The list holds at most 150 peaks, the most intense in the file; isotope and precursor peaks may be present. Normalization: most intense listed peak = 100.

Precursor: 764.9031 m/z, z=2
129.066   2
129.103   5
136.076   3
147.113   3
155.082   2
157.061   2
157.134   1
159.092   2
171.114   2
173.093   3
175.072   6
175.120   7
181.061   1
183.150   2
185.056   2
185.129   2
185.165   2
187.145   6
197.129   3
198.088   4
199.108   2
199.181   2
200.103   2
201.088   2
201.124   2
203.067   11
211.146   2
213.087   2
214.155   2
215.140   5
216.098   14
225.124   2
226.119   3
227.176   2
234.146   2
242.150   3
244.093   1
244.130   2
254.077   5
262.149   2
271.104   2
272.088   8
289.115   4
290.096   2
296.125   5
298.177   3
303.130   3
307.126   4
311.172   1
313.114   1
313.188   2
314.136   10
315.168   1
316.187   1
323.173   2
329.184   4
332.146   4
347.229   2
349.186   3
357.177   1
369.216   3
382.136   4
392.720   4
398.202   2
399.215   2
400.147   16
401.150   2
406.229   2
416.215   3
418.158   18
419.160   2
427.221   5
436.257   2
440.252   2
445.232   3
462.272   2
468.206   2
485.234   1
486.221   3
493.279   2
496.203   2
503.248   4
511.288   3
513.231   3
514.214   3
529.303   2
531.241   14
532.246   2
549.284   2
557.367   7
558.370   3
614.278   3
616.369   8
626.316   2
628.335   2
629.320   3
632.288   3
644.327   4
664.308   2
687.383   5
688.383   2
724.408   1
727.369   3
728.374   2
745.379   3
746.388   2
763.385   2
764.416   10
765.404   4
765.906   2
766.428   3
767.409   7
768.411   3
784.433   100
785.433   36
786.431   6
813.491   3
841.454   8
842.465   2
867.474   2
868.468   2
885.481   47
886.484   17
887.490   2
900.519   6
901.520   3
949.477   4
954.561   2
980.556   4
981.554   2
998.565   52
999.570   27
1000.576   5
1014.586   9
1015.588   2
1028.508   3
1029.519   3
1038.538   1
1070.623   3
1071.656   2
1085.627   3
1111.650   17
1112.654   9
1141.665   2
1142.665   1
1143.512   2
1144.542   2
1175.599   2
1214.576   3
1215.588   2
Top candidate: DSSQILTPPQLSSR
Estimated probability: 99%
Modified residues: none | Calculated mass: 1527.7893 Da | Precursor mass error: +1.5 ppm | Intensity explained: 68% | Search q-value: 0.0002 | From protein: Lengsin (LGSN, Q5TDP6) | Residues: 59-72 | Taxon: Homo sapiens | Precursor neutral mass: 1527.792 Da
What each peak is: TP-CO internal (171.114), a2 (175.072), y1 (175.120), b2-H2O (185.056), LT-CO internal (187.145), LT-H2O internal (197.129), SQ-H2O internal (198.088), TP internal (199.108), IL-CO internal (199.181), LS internal (201.124), b2 (203.067), QI-CO internal (214.155), LT internal (215.140), SQ internal (216.098), PQ internal (226.119), IL internal (227.176), QI internal (242.150), y2 (262.149), b3-H2O (272.088), b3 (290.096), SSQ internal (303.130), SQI-H2O internal (311.172), PPQ internal (323.173), SQI internal (329.184), y3 (349.186), y7²⁺ (392.720), b4-H2O (400.147), b4-H2O M+1 (401.150), SSQI internal (416.215), b4 (418.158), b4 M+1 (419.160), PPQL internal (436.257), y4 (462.272), a5 (503.248), b5-H2O (513.231), b5-NH3 (514.214), b5 (531.241), b5 M+1 (532.246), b6-H2O (626.316), b6 (644.327), y6 (687.383), y6 M+1 (688.383), b7-H2O (727.369), b7-H2O M+1 (728.374), b7 (745.379), b7 M+1 (746.388), y7-NH3 (767.409), y7-NH3 M+1 (768.411), y7 (784.433), y7 M+1 (785.433), y7 M+2 (786.431), y8-H2O (867.474), y8 (885.481), y8 M+1 (886.484), y8 M+2 (887.490), y9-H2O (980.556), y9-H2O M+1 (981.554), y9 (998.565), y9 M+1 (999.570), y9 M+2 (1000.576), y10 (1111.650), y10 M+1 (1112.654)

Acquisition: Species of origin: Homo sapiens. Conditions of this sample: material: lens fiber cells; extract: urea-insoluble fraction. Proteolysis was carried out with trypsin. Instrument: Q Exactive (fragmentation by HCD).